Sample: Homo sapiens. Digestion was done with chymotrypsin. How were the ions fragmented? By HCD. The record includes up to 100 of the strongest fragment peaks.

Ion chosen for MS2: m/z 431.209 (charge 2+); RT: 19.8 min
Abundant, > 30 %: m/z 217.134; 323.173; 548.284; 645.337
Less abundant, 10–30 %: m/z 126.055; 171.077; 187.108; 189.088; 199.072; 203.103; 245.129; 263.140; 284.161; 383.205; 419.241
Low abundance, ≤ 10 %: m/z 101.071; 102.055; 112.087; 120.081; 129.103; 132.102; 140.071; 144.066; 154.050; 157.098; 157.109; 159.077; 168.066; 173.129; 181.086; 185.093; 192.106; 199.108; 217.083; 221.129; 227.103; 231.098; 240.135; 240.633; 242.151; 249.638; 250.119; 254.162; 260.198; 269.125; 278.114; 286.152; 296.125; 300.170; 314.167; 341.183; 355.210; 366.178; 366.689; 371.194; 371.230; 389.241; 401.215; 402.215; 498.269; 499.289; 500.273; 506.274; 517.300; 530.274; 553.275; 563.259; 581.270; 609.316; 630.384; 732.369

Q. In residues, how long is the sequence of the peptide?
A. 7 residues in total.

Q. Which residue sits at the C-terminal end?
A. Phenylalanine, i.e. F.

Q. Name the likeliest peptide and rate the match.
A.
1. ESPERPF, 99%

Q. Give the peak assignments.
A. [(102.055, "a1"), (112.087, "Imm-R-NH3"), (120.081, "Imm-F"), (157.098, "int(SP-CO)"), (185.093, "int(SP)"), (189.088, "a2"), (199.072, "b2-H2O"), (199.108, "int(PE-CO)"), (217.083, "b2"), (227.103, "int(PE)"), (245.129, "y2-H2O"), (254.162, "int(RP)"), (263.140, "y2"), (286.152, "int(ER)"), (296.125, "b3-H2O"), (314.167, "y5-H2O 2+"), (323.173, "y5 2+"), (366.689, "y6 2+"), (383.205, "int(PER)"), (402.215, "y3-NH3"), (419.241, "y3"), (530.274, "y4-H2O"), (548.284, "y4"), (581.270, "b5-H2O"), (645.337, "y5"), (732.369, "y6")]

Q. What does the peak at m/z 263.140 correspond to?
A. You are looking at y2 at m/z 263.140, which corresponds to the last 2 residues (PF), charge 1+.

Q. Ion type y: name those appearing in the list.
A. y2, y3, y4, y5 and y6.

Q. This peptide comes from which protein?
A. Phosphoglycerate kinase 1 (PGK1, P00558), residues 202 to 208.